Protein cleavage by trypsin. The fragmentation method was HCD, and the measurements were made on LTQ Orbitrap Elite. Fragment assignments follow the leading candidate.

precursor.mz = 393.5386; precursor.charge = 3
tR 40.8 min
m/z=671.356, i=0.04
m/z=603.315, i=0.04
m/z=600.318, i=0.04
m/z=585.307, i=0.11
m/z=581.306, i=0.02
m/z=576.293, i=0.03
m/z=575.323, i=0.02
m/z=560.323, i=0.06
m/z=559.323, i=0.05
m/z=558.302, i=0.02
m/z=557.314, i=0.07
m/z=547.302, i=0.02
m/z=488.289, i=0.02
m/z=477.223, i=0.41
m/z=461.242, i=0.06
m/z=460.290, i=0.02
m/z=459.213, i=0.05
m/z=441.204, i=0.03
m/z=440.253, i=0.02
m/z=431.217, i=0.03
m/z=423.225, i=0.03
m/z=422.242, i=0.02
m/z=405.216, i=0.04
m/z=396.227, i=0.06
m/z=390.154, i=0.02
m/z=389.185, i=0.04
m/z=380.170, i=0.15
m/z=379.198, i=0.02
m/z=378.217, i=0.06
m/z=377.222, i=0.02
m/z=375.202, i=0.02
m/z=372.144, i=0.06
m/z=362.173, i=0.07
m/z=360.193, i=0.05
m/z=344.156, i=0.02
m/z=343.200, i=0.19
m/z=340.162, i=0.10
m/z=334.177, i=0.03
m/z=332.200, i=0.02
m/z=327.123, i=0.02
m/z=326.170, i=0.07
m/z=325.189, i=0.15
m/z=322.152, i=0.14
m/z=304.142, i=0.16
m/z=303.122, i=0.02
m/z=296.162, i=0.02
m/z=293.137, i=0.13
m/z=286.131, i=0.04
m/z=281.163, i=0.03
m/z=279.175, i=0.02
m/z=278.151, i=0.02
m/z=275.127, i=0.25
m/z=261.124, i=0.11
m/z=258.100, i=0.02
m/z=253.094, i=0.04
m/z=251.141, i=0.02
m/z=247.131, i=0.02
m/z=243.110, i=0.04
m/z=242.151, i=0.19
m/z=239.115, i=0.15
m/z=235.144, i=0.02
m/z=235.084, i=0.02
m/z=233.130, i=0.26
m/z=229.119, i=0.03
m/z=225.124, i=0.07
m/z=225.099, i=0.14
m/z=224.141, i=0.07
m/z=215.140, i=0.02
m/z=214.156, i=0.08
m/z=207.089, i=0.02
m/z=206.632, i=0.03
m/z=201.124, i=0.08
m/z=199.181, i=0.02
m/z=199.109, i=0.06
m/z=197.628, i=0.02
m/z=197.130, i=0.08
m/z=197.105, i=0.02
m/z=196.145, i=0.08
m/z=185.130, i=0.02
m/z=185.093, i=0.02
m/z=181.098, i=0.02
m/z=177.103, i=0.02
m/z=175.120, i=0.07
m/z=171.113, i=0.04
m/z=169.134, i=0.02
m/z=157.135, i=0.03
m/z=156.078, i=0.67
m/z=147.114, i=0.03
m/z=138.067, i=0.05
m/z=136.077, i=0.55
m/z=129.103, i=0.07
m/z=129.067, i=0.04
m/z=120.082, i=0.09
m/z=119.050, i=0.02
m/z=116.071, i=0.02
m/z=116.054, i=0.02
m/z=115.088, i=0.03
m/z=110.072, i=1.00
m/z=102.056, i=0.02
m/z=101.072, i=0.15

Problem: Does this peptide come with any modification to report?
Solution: The answer is no.

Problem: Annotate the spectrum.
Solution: y1+ +H (156.08) | y2+ +H (293.14) | y3+ +S (380.17) | y4+ +P (477.22) | y4++ (239.12) | y5+ +V (576.29) | b2+ +QL (242.15) | b3+ +T (343.20) | b4+ +P (440.25) | b5+ +Y (603.32) | y1-H2O+ (138.07) | y2-H2O+ (275.13) | y4-H2O+ (459.21) | b2-H2O+ (224.14) | b2-NH3+ (225.12) | b3-H2O+ (325.19) | b3-NH3+ (326.17) | b4-H2O+ (422.24) | b4-NH3+ (423.23) | b5-H2O+ (585.31) | a1+ (101.07) | a2+ (214.16) | a5+ (575.32) | int(VP-CO) (169.13) | int(TP-CO) (171.11) | int(TP-H2O) (181.10) | int(PS) (185.09) | int(SH-CO) (197.11) | int(VP) (197.13) | int(TP) (199.11) | int(SH-H2O) (207.09) | int(LT) (215.14) | int(SH) (225.10) | int(PY-CO) (233.13) | int(PY) (261.12) | int(PSH-H2O) (304.14) | int(PSH) (322.15) | int(PYV) (360.19) | int(TPY) (362.17) | int(TPYV) (461.24) | immonium H (110.07) | immonium Y (136.08)

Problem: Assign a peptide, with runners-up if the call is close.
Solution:
1) QLTPYVPSHH (0.99)

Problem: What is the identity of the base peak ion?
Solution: m/z 110.072 is identified as immonium H, representing the immonium ion of histidine.

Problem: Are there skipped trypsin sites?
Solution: Missed cleavages: none.

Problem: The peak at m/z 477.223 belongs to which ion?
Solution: The m/z 477.223 peak is y4+, meaning the last 4 residues (PSHH), charge 1+.